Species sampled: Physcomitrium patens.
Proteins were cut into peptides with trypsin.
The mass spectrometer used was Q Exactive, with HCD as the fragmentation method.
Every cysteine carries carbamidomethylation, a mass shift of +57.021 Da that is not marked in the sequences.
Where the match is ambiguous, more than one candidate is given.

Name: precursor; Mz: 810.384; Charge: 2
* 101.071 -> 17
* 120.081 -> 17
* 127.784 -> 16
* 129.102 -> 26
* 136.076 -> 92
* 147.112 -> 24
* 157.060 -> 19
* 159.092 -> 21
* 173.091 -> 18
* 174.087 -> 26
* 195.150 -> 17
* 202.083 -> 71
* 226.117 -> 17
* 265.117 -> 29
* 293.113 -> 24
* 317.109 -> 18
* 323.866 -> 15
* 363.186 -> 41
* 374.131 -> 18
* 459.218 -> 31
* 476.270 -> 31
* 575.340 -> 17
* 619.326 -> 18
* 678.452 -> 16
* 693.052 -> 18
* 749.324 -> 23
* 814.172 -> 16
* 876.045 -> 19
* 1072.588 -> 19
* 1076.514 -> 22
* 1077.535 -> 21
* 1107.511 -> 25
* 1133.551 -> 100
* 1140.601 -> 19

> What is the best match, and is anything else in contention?
NSDGLGGEWEVLSEK
Assignment confidence: very strong, 99%

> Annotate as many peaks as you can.
- y1+, 147.112
- y3+, 363.186
- y4+, 476.270
- y5+, 575.340
- y9+, 1076.514
- y10+, 1133.551
- b2+, 202.083
- b3+, 317.109
- b4+, 374.131
- y1-H2O+, 129.102
- a2+, 174.087
- W immonium, 159.092

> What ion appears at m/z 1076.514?
m/z 1076.514: y9+, the last 9 residues (GEWEVLSEK), charge 1+.

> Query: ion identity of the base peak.
mz=1133.551; ion=y10+; description=the last 10 residues (GGEWEVLSEK), charge 1+

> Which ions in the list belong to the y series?
y1, y3, y4, y5, y9 and y10.